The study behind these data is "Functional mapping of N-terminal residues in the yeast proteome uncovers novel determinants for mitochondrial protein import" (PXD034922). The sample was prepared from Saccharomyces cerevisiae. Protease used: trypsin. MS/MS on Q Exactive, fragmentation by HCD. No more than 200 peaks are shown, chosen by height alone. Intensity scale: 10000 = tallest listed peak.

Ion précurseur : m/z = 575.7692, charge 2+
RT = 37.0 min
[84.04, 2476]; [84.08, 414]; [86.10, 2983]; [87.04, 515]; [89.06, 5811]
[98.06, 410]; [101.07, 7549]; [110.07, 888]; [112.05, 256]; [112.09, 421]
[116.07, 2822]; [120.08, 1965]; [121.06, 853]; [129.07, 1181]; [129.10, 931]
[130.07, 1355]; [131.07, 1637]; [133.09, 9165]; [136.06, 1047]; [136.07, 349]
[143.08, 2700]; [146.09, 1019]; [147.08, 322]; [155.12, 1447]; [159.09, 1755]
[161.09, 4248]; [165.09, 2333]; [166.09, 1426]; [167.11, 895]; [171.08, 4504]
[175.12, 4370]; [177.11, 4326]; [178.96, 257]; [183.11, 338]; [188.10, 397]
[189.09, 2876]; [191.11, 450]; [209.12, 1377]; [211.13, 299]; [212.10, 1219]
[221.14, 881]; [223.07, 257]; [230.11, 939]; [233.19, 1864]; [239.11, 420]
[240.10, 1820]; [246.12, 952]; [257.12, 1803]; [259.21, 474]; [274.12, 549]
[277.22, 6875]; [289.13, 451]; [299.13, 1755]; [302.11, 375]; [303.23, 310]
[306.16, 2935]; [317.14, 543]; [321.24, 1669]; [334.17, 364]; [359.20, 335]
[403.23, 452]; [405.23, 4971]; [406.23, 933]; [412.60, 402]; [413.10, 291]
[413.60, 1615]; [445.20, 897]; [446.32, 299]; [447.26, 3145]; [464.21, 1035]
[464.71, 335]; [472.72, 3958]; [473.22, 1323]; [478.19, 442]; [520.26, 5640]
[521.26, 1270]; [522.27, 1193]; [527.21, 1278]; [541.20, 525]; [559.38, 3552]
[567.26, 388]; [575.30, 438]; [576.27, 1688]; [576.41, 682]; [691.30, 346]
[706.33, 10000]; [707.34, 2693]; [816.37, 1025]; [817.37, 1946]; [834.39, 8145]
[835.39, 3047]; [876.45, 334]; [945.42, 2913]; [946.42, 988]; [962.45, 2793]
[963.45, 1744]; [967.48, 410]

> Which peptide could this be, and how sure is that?
STQQWDVMR
Assignment confidence: very strong, 99%
Next best: none found

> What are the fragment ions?
imm(Q-NH3) at 84.04, imm(Q) at 101.07, imm(R-NH3) at 112.09, imm(W) at 159.09, a2 at 161.09, b2-H2O at 171.08, y1 at 175.12, b2 at 189.09, int. TQ-H2O at 212.10, int. TQ at 230.11, int. QQ at 257.12, int. WD-CO at 274.12, y2-NH3 at 289.13, b3-H2O at 299.13, int. WD at 302.11, y2 at 306.16, b3 at 317.14, y3 at 405.23, y3 13C at 406.23, b4 at 445.20, y7-H2O^2 at 472.72, y7-H2O^2 13C at 473.22, y4 at 520.26, y4 13C at 521.26, parent-NH3^2 at 567.26, y5 at 706.33, y5 13C at 707.34, y6-H2O at 816.37, y6-NH3 at 817.37, y6 at 834.39, y6 13C at 835.39, y7-NH3 at 945.42, y7-NH3 13C at 946.42, y7 at 962.45, y7 13C at 963.45

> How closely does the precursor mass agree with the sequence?
Theoretical m/z = 575.7691, thus error = +0.1 ppm.

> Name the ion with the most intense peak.
m/z 706.33: y5, the last 5 residues (WDVMR), charge 1+.